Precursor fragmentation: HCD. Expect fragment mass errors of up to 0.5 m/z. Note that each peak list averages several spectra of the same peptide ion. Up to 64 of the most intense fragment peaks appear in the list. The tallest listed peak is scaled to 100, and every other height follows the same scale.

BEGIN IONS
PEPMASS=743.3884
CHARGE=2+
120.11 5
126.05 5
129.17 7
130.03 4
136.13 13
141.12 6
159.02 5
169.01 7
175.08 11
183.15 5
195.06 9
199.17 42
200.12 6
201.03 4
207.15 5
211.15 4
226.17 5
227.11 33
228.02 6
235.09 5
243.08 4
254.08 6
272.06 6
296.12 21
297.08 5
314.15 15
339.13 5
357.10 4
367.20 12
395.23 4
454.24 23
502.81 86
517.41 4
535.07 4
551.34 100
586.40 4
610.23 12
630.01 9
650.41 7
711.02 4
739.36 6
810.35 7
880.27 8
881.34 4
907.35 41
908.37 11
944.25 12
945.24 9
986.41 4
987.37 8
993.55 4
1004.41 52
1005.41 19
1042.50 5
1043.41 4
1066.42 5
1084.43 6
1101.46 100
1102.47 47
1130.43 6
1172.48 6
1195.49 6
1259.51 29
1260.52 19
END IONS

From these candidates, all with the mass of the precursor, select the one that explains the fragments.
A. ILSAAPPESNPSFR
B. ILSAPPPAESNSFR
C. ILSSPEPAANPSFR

Option B, ILSAPPPAESNSFR.

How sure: near certain, 99%
Matched peaks:
* 120.11 = immonium F
* 175.08 = y1
* 199.17 = a2
* 227.11 = b2
* 296.12 = b3-H2O
* 314.15 = b3
* 357.10 = a4
* 367.20 = b4-H2O
* 454.24 = a5 or y8^2
* 502.81 = y9^2
* 551.34 = y10^2 or a6
* 610.23 = y5
* 739.36 = y6
* 810.35 = y7
* 907.35 = y8
* 908.37 = y8 M+1
* 986.41 = y9-H2O
* 987.37 = y9-NH3
* 1004.41 = y9
* 1005.41 = y9 M+1
* 1084.43 = y10-NH3
* 1101.46 = y10
* 1102.47 = y10 M+1
* 1172.48 = y11
* 1259.51 = y12
* 1260.52 = y12 M+1